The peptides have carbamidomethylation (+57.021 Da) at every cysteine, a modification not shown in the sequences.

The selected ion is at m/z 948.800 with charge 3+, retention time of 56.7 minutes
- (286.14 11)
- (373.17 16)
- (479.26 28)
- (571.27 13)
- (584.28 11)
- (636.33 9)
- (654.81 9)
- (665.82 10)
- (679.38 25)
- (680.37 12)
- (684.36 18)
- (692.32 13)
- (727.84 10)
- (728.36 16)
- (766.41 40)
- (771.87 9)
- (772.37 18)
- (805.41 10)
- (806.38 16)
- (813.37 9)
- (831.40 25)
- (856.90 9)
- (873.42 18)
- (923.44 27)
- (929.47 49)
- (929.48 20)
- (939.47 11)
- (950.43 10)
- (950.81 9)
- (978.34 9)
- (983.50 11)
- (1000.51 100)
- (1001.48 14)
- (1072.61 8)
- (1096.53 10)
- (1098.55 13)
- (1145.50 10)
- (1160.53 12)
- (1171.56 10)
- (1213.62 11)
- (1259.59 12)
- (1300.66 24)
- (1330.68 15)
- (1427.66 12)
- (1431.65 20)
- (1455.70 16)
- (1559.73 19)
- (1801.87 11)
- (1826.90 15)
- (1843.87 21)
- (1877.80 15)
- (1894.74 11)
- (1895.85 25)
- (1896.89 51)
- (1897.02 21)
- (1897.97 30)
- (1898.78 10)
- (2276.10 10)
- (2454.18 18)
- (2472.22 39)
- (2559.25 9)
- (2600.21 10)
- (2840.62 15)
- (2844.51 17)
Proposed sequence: DVASPTIM[Oxidation]GLDSNNLSNVAYSSIFANK
Probability correct: 99%
Other candidates: none
Formula: C122H194N32O44S; Calculated monoisotopic mass: 2843.3647 Da; Matched intensity: 44%; Bonds covered: 14 of 26; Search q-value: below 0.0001; Measured neutral mass: 2843.378 Da; Residues whose order the peaks leave open: D1-A3, P5-T6, G9-L10, D11-N14, N17-V18, S22-I23, F24-K27
Interpreted peaks:
479.26,y4
679.38,y6
766.41,y7
929.47,y8
1000.51,y9
1213.62,y11
1300.66,y12
1843.87,y17
2472.22,y23
2559.25,y24
286.14,b3
373.17,b4
571.27,b6
684.36,b7
831.40,b8
1001.48,b10
1431.65,b14
2454.18,y23-H2O
813.37,b8-H2O
983.50,b10-H2O

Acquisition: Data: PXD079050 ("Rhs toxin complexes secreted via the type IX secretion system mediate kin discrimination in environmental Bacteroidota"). The analysed material came from Chryseobacterium nematophagum. Sample conditions: material: culture supernatant (secreted proteins); time: overnight culture; extract: TCA precipitation. The protease used was trypsin. The instrument was timsTOF HT.